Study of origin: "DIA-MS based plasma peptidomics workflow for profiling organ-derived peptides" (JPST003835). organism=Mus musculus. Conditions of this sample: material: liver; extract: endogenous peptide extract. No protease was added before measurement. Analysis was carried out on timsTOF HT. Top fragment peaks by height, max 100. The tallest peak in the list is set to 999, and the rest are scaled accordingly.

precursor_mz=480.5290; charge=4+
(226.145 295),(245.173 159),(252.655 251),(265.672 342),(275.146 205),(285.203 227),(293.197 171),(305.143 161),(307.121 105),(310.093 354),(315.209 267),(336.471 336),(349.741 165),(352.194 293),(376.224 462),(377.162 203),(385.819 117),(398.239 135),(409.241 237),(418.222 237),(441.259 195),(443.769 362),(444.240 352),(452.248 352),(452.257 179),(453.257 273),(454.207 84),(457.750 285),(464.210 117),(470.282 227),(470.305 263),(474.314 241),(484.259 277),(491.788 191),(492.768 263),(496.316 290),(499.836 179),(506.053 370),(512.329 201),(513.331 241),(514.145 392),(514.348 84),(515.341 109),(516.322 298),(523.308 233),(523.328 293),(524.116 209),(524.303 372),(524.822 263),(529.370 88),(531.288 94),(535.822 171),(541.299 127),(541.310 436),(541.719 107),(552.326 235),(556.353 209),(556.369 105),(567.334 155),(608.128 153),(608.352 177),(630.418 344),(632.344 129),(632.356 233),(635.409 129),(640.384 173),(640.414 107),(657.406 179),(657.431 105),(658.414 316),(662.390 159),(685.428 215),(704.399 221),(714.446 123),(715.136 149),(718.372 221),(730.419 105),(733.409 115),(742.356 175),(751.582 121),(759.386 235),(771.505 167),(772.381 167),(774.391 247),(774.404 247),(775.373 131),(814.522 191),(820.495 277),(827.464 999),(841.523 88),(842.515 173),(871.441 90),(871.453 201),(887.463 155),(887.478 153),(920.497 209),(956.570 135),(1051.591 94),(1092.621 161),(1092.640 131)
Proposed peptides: {"KRATTVIANHPPEKPLF": "high, 90%"}
Theoretical neutral mass: 1918.0789 Da | Mass error: +4.2 ppm | Explained intensity: 14% | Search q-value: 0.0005 | Organism: Mus musculus | Residues whose order the peaks leave open: K1-R2, A3-V6, I7-A8, N9-H10, P12-K14, P15-F17
Fragment matches: y3 376.224; y6 730.419; y7 827.464; b2 285.203; b6 657.406; b8 841.523; b10 1092.621; y16-NH3++ 887.478; b5-NH3 541.310; b6-NH3 640.384